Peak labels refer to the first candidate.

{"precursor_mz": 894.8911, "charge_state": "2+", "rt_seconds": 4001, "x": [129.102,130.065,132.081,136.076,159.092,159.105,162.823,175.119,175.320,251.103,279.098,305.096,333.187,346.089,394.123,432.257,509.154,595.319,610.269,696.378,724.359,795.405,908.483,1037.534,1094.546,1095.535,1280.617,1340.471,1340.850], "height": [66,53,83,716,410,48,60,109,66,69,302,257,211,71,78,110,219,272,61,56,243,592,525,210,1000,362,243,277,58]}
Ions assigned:
imm Y 136.076
imm W 159.092
y1 175.119
a2 251.103
b2 279.098
y3 333.187
int. DDD 346.089
b3 394.123
y4 432.257
b4 509.154
y5 595.319
y6 724.359
y7 795.405
y8 908.483
y9 1037.534
y10 1094.546
y11 1280.617
Suggested sequence: YDDDWGEIAEYVGTR
ID confidence: 99%
Formula: C79H109N19O29
Calculated mass: 1787.7639 Da
Precursor error: +2.1 ppm
From protein: Uncharacterized protein (SMACR_01844, A0A8S9A3L2)
Location: 407-421
Species: Sordaria macrospora
Measured neutral mass: 1787.768 Da

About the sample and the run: Organism(s): Sordaria macrospora. The peptides come from proteins digested with trypsin. Instrument = Q Exactive HF; fragmentation = HCD.